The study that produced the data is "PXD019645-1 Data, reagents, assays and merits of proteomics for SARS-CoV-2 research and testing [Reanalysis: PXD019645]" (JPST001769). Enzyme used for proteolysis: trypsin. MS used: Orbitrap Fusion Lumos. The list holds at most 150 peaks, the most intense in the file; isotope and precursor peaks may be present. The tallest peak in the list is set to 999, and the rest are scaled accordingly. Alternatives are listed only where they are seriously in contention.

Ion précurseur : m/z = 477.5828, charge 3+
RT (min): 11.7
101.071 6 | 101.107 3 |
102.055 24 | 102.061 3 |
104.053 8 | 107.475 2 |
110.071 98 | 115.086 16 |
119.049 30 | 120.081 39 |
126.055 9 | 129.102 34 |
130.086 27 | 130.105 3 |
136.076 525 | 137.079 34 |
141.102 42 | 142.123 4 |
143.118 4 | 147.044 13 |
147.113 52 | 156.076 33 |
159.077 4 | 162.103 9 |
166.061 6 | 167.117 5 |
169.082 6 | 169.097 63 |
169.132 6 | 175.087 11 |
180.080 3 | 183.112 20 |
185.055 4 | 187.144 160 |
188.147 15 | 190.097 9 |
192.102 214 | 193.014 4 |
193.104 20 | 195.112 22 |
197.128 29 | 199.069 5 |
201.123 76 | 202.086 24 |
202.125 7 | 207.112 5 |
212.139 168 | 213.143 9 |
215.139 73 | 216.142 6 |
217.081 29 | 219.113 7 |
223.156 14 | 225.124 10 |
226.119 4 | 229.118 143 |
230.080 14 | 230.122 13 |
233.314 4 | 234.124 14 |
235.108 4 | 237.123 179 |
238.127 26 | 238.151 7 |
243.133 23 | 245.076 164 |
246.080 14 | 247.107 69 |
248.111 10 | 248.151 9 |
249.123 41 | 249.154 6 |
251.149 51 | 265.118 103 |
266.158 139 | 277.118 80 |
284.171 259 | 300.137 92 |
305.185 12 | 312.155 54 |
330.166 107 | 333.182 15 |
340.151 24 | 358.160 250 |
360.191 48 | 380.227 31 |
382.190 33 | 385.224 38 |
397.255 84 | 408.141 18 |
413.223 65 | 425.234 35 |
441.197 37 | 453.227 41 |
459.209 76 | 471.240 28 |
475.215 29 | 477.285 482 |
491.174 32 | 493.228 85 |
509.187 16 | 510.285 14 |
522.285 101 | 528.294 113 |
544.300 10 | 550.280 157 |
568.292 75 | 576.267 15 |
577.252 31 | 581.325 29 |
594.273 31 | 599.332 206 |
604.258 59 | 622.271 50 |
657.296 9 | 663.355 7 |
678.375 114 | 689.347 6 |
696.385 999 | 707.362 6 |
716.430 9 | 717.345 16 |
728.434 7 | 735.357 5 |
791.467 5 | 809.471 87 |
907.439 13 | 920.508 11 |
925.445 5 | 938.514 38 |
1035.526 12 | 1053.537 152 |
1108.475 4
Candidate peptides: {"YTLDELPAMLHK": "99%"}
Modifications: none; Formula: C65H103N15O19S; Calculated mass: 1429.7275 Da; Precursor mass error: -0.7 ppm; Matched intensity: 73%; Bonds covered: 10 of 11
Peak annotations:
mz,ion
101.11,Imm-K
102.06,Imm-E
104.05,Imm-M
110.07,Imm-H
129.10,y1-H2O
130.09,y1-NH3
130.11,y1-H2O 13C
136.08,Imm-Y
137.08,Imm-Y 13C
141.10,internal PA-CO
147.11,y1
169.10,internal PA
187.14,internal TL-CO
188.15,internal TL-CO 13C
197.13,internal TL-H2O
201.12,internal LD-CO
202.13,internal LD-CO 13C
215.14,internal TL
216.14,internal TL 13C
217.08,internal DE-CO
223.16,internal LH-CO
225.12,internal EL-H2O
229.12,internal LD
230.12,internal LD 13C
237.12,a2
238.13,a2 13C
243.13,internal EL
245.08,internal DE
246.08,internal DE 13C
247.11,b2-H2O
248.11,b2-H2O 13C
251.15,internal LH
265.12,b2
266.16,y2-H2O
284.17,y2
300.14,internal PAM
312.16,internal TLD-H2O
330.17,internal TLD
340.15,internal LDE-H2O
358.16,internal LDE
360.19,b3-H2O
380.23,y3-NH3
382.19,internal MLH
397.26,y3
413.22,internal LPAM
453.23,internal AMLH
459.21,internal TLDE
475.22,b4-H2O
493.23,b4
510.29,y4-H2O
528.29,y4
550.28,internal PAMLH
594.27,a5
599.33,y5
604.26,b5-H2O
622.27,b5
696.39,y6
707.36,a6
717.35,b6-H2O
735.36,b6
809.47,y7
920.51,y8-H2O
938.51,y8
1035.53,y9-H2O
1053.54,y9